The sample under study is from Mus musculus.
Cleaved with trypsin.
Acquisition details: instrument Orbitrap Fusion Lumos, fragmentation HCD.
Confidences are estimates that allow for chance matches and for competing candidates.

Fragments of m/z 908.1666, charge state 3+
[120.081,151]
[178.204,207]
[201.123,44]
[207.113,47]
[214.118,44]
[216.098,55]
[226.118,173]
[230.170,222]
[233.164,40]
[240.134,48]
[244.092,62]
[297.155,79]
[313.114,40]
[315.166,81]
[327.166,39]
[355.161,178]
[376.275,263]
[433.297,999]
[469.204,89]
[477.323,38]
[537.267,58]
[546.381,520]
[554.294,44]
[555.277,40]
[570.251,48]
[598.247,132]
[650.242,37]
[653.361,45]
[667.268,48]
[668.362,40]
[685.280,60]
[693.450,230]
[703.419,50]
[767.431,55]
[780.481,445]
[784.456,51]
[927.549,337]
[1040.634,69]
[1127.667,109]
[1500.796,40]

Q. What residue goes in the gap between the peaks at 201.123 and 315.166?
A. Between the peaks lies a gap of 114.043, matching asparagine (N), for which the residue mass is 114.043.

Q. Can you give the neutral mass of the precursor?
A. In daltons, 2721.478, from (m/z − 1.00728) × 3.

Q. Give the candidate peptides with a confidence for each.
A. VTNVGSLLLTPQENESLFSFLGK(+229.16)
P(correct): 99%
Could also be: n/a

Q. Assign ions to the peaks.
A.
120.081  imm. F
201.123  b2
214.118  internal NV
216.098  internal TN
226.118  internal PQ
230.170  cleaved tag
244.092  internal EN
297.155  b3-H2O
315.166  b3
327.166  internal TPQ
355.161  internal PQE
376.275  y1
433.297  y2
469.204  internal PQEN
546.381  y3
598.247  internal PQENE
653.361  b7-H2O
685.280  internal PQENES
693.450  y4
767.431  b8-NH3
780.481  y5
784.456  b8
927.549  y6
1040.634  y7
1127.667  y8

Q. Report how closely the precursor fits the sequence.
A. Calc. m/z 908.1670, error -0.4 ppm.

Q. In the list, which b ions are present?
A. b2, b3 and b8.